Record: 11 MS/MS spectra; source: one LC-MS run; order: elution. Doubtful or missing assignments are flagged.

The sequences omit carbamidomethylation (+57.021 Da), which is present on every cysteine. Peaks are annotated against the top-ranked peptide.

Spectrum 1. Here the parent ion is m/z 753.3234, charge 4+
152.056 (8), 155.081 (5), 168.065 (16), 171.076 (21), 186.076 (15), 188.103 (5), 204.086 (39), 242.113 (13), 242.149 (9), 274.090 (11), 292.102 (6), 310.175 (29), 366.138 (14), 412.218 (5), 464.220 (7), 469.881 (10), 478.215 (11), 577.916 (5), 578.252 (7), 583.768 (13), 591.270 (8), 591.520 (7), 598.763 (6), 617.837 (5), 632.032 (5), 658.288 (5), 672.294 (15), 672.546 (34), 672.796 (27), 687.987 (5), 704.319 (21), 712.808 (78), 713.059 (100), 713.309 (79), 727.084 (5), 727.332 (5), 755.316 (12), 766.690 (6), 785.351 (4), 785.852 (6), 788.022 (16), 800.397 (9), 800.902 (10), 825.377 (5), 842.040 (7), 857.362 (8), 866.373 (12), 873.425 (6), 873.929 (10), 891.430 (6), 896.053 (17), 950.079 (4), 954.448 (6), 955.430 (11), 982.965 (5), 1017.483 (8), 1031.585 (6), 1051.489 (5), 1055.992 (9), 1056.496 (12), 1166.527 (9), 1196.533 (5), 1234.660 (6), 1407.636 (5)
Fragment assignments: none made
Peptide matches: not identified
Measured neutral mass: 3009.264 Da

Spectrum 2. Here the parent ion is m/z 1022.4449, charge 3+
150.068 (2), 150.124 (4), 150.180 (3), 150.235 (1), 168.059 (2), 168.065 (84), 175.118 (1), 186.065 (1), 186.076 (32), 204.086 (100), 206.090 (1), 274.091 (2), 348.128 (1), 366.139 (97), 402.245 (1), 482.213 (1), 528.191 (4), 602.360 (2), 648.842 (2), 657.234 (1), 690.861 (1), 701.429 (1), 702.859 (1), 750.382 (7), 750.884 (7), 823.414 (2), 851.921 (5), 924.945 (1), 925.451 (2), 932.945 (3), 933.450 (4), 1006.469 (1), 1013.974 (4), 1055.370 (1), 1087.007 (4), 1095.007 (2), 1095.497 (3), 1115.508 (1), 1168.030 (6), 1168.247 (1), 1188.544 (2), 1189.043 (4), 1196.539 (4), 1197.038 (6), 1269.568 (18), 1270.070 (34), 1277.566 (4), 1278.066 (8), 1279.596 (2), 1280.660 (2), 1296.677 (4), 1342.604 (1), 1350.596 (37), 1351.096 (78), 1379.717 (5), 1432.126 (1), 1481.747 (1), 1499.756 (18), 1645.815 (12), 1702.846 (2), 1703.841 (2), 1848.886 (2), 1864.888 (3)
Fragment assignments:
y1 175.118
y3 402.245
y5 602.360
y6 701.429
b4 482.213
HexNAc-2H2O oxonium 168.065
HexNAc-H2O oxonium 186.076
HexNAc oxonium 204.086
HexHexNAc oxonium 366.139
Hex2HexNAc oxonium 528.191
Y0 2+ 648.842
Y1 2+ 750.382
Y1+Fuc 2+ 823.414
Y2 2+ 851.921
Y2+Fuc 2+ 924.945
Y3 2+ 932.945
Y4 2+ 1013.974
Y5 2+ 1095.007
Y0 1296.677
Y1 1499.756
Y1+Fuc 1645.815
Y2 1702.846
Y2+Fuc 1848.886
Y3 1864.888
Y1 2+ isotope 750.884
Y2+Fuc 2+ isotope 925.451
Y3 2+ isotope 933.450
Y2 isotope 1703.841
Peptide matches: {"WTGHN(HexNAc4Hex5Fuc1)VTVVQR": 0.90}
Chemical formula: C125H201N23O65; Error: -0.0 ppm; Measured neutral mass: 3064.313 Da

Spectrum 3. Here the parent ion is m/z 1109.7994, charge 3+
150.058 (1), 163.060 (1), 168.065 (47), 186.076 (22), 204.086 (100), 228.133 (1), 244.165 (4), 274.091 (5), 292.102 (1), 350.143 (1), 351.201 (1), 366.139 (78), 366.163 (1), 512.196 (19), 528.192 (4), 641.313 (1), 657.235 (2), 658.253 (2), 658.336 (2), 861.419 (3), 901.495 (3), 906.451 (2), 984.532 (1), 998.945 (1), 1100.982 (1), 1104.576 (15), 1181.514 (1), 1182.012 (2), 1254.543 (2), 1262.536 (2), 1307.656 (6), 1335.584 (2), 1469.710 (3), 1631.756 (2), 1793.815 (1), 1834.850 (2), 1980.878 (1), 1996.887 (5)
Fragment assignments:
y2 244.165
b2 228.133
b6 658.336
b6-NH3 641.313
HexNAc-2H2O oxonium 168.065
HexNAc-H2O oxonium 186.076
HexNAc oxonium 204.086
NeuAc-H2O oxonium 274.091
NeuAc oxonium 292.102
HexHexNAc oxonium 366.139
HexHexNAcFuc oxonium 512.196
Hex2HexNAc oxonium 528.192
HexHexNAcNeuAc oxonium 657.235
Y0 901.495
Y1 1104.576
Y2 1307.656
Y3 1469.710
Y4 1631.756
Y5 1793.815
Peptide matches: {"LN(HexNAc5Hex6Fuc1NeuAc1)LTTDPK via the M+1 peak": 0.90}
Chemical formula: C132H220N16O81; Measured neutral mass: 3326.376 Da (M+1 peak)

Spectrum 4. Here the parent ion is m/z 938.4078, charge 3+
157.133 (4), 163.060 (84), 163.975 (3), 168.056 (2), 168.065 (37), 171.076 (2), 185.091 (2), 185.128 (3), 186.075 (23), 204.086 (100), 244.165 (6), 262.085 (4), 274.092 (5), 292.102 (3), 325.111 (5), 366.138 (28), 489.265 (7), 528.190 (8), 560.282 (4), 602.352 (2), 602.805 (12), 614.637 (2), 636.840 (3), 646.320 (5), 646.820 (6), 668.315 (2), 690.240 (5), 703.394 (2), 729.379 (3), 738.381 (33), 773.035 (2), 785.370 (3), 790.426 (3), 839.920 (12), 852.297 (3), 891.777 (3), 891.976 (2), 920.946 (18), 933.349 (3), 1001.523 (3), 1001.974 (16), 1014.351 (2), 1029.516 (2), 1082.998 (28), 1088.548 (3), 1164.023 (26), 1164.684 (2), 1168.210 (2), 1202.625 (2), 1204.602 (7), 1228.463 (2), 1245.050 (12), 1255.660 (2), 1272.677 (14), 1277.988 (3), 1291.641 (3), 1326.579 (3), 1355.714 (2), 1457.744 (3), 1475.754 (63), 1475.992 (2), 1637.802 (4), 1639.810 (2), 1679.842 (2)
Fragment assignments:
y2 244.165
y5 489.265
y6 602.352
y7 703.394
y8 790.426
y10 1001.523
y11 1088.548
b2 185.128
b11 1029.516
a2 157.133
HexNAc-2H2O oxonium 168.065
HexNAc-H2O oxonium 186.075
HexNAc oxonium 204.086
HexHexNAc oxonium 366.138
Hex2HexNAc oxonium 528.190
Y2 3+ 560.282
Y0 2+ 636.840
Y4 3+ 668.315
Y1 2+ 738.381
Y2 2+ 839.920
Y3 2+ 920.946
Y4 2+ 1001.974
Y5 2+ 1082.998
Y0 1272.677
Y1 1475.754
internal SP 185.091
Peptide matches: {"ALSPNSTISSAPK plus an N-glycan near 1541 Da; its composition is open": 0.90}
Measured neutral mass: 2812.202 Da

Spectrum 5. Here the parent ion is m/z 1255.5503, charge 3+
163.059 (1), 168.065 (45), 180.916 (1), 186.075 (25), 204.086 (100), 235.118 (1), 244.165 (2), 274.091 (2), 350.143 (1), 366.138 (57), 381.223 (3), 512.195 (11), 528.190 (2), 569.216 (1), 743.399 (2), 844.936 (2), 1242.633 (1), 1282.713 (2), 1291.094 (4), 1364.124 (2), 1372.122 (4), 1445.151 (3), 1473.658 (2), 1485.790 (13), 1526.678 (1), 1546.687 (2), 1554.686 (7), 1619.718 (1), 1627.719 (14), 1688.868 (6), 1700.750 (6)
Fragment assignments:
y2 244.165
y3 381.223
HexNAc-2H2O oxonium 168.065
HexNAc-H2O oxonium 186.075
HexNAc oxonium 204.086
NeuAc-H2O oxonium 274.091
HexHexNAc oxonium 366.138
Hex2HexNAc oxonium 528.190
Y1 2+ 743.399
Y2 2+ 844.936
Y0 1282.713
Y1 1485.790
Y2 1688.868
internal HP 235.118
Peptide matches: {"AEFNITLIHPK carrying about 2482 Da of N-glycan of unsettled composition": 0.90}
Measured neutral mass: 3763.629 Da

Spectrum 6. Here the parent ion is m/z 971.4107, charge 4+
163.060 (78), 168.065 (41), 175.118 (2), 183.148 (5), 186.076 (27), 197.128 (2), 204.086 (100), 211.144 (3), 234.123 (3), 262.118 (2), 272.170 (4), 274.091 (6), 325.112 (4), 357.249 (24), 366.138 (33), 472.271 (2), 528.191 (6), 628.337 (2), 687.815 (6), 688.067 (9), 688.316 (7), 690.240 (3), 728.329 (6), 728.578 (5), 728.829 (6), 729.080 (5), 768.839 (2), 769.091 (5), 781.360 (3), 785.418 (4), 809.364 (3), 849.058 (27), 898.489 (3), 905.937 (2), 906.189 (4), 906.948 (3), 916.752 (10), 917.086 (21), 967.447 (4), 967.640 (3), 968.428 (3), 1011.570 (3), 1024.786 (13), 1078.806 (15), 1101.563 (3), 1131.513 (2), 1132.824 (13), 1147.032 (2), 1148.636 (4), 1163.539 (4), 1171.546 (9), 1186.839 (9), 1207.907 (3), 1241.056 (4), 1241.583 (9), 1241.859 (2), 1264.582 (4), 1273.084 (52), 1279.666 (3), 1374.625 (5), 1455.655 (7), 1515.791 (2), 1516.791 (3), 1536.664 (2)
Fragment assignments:
y3 357.249
y4 472.271
y8 898.489
y9 1011.570
y10 1148.636
y11 1279.666
y13 1515.791
HexNAc-2H2O oxonium 168.065
HexNAc-H2O oxonium 186.076
HexNAc oxonium 204.086
HexHexNAc oxonium 366.138
Hex2HexNAc oxonium 528.191
Y2 4+ 687.815
Y3 4+ 728.329
Y4 4+ 768.839
Y0 3+ 781.360
Y1 3+ 849.058
Y2 3+ 916.752
Y4 3+ 1024.786
Y5 3+ 1078.806
Y0 2+ 1171.546
Y1 2+ 1273.084
Y2 2+ 1374.625
Y4 2+ 1536.664
internal PL-CO 183.148
internal PL 211.144
Y2 4+ isotope 688.067
Y2 4+ 2nd isotope 688.316
Y3 4+ isotope 728.578
Y3 4+ 2nd isotope 728.829
Y3 4+ 3rd isotope 729.080
Y4 4+ isotope 769.091
Y2 3+ isotope 917.086
y13 isotope 1516.791
Peptide matches: {"YGNM(ox)TEDHVMHLLQNADPLK carrying about 1541 Da of N-glycan of unsettled composition": 0.90}
Measured neutral mass: 3881.614 Da

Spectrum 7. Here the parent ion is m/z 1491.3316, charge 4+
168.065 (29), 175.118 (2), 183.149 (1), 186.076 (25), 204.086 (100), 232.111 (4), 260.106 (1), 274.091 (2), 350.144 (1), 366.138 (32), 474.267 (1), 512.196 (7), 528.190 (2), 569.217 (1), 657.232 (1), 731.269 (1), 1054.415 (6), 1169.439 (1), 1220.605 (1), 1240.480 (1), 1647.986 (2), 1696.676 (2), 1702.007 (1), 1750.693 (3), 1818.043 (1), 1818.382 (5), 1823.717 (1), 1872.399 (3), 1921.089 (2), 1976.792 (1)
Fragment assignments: none made
Peptide matches: no peptide assigned
Measured neutral mass: 5961.297 Da

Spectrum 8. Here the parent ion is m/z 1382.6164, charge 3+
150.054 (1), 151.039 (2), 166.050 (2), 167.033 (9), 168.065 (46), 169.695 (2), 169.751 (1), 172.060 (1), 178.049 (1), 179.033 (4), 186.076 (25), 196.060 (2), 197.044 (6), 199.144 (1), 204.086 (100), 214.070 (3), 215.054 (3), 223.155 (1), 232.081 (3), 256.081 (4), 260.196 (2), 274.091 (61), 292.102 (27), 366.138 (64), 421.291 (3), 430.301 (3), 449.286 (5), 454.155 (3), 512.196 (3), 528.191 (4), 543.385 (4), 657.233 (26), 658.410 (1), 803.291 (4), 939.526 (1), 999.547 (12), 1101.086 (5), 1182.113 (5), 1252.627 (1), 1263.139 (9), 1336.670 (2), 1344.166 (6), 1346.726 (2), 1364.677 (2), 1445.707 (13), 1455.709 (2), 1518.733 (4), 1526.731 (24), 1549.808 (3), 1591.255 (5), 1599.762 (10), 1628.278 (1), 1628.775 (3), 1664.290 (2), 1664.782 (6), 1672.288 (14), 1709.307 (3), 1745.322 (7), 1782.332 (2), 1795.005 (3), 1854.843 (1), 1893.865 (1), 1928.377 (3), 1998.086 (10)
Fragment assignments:
y2 260.196
y4 430.301
y5 543.385
y6 658.410
y12 1346.726
b2 199.144
b4 449.286
b11 1252.627
a4 421.291
HexNAc-2H2O oxonium 168.065
HexNAc-H2O oxonium 186.076
HexNAc oxonium 204.086
NeuAc-H2O oxonium 274.091
NeuAc oxonium 292.102
HexHexNAc oxonium 366.138
HexHexNAcFuc oxonium 512.196
Hex2HexNAc oxonium 528.191
HexHexNAcNeuAc oxonium 657.233
Y1 2+ 999.547
Y2 2+ 1101.086
Y3 2+ 1182.113
Y4 2+ 1263.139
Y5 2+ 1344.166
Y0 1795.005
Y1 1998.086
Peptide matches: {"VVLHPN(HexNAc4Hex5Fuc1NeuAc2)YSQVDIGLIK": 0.90}
Chemical formula: C173H281N27O88; Error: -1.7 ppm; Measured neutral mass: 4144.827 Da

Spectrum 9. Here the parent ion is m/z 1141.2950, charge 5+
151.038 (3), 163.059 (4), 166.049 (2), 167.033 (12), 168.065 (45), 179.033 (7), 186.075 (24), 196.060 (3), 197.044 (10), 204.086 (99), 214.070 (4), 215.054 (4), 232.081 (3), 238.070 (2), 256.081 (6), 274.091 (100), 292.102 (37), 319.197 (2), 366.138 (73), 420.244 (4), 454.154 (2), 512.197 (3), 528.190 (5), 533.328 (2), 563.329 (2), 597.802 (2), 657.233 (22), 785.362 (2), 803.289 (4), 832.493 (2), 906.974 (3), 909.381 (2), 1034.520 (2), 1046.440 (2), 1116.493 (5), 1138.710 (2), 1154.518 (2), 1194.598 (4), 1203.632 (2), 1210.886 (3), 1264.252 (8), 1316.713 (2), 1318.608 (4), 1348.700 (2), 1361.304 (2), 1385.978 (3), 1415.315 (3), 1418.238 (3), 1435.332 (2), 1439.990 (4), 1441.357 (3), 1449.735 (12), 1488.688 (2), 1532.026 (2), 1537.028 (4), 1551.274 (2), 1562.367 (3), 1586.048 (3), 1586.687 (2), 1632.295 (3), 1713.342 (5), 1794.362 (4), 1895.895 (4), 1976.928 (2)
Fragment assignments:
y3 319.197
y4 420.244
y5 533.328
y7 832.493
y10 1203.632
y11 1316.713
HexNAc-2H2O oxonium 168.065
HexNAc-H2O oxonium 186.075
HexNAc oxonium 204.086
NeuAc-H2O oxonium 274.091
NeuAc oxonium 292.102
HexHexNAc oxonium 366.138
HexHexNAcFuc oxonium 512.197
Hex2HexNAc oxonium 528.190
HexHexNAcNeuAc oxonium 657.233
Y2 3+ 1034.520
Y1 2+ 1449.735
Y2 2+ 1551.274
Y3 2+ 1632.295
Y5 2+ 1794.362
Peptide matches: {"M(ox)VSHHN(HexNAc5Hex6Fuc1NeuAc3)LTTGATLINEQWLLTTAK": 0.90}
Chemical formula: C233H377N41O120S; Error: +0.1 ppm; Measured neutral mass: 5701.439 Da

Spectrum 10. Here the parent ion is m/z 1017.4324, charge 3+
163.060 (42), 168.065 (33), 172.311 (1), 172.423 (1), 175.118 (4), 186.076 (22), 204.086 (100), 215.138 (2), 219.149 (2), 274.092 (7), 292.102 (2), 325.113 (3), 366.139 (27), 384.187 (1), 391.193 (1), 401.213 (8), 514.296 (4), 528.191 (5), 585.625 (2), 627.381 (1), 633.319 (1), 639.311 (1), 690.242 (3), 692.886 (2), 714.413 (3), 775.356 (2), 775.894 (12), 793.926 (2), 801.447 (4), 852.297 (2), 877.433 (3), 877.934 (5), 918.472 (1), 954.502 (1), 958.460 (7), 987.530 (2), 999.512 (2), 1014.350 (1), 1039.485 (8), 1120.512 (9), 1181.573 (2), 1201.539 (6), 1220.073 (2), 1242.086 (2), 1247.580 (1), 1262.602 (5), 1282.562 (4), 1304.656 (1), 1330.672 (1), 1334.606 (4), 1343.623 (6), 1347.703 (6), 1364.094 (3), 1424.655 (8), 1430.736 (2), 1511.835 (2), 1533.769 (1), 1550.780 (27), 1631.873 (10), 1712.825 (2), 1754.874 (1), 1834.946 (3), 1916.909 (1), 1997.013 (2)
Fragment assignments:
y1 175.118
y3 401.213
y4 514.296
y5 627.381
y6 714.413
y7 801.447
y8 987.530
y3-NH3 384.187
a2 219.149
HexNAc-2H2O oxonium 168.065
HexNAc-H2O oxonium 186.076
HexNAc oxonium 204.086
HexHexNAc oxonium 366.139
Hex2HexNAc oxonium 528.191
Y3 3+ 639.311
Y1 2+ 775.894
Y2 2+ 877.433
Y3 2+ 958.460
Y4 2+ 1039.485
Y5 2+ 1120.512
Y0 1347.703
Y1 1550.780
Y2 2+ isotope 877.934
Peptide matches: {"FVNWSSLLPER carrying about 1703 Da of N-glycan of unsettled composition": 0.90}
Measured neutral mass: 3049.275 Da

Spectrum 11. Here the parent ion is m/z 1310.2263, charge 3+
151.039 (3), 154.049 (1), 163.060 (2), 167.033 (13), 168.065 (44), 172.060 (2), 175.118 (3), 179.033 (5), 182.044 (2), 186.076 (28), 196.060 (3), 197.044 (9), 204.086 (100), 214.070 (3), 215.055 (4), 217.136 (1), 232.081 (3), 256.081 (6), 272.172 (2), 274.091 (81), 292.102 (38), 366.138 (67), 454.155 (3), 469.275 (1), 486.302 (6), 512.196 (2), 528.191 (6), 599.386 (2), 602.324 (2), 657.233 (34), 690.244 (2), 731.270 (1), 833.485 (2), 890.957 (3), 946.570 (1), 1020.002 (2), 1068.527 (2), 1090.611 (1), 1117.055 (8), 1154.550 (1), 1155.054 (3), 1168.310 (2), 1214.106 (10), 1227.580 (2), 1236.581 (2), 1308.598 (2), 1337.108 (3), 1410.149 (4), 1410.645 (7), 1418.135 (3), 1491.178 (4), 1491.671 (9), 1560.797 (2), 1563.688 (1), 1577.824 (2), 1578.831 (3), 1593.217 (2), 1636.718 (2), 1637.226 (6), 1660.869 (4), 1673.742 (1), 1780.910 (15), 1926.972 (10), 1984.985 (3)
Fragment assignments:
y1 175.118
y4 486.302
y5 599.386
y7 833.485
y8 946.570
y4-NH3 469.275
a2 217.136
HexNAc-2H2O oxonium 168.065
HexNAc-H2O oxonium 186.076
HexNAc oxonium 204.086
NeuAc-H2O oxonium 274.091
NeuAc oxonium 292.102
HexHexNAc oxonium 366.138
HexHexNAcFuc oxonium 512.196
Hex2HexNAc oxonium 528.191
HexHexNAcNeuAc oxonium 657.233
Y1 2+ 890.957
Y4 2+ 1154.550
Y0 1577.824
Y1 1780.910
Y1+Fuc 1926.972
Y4 2+ isotope 1155.054
Y0 isotope 1578.831
Peptide matches: {"MIEN(HexNAc4Hex5Fuc1NeuAc2)GSLSFLPTLR": 0.90}
Chemical formula: C160H262N24O86S; Error: -0.4 ppm; Measured neutral mass: 3927.657 Da

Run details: The proteins were cleaved with trypsin. For these spectra the fragmentation method was HCD.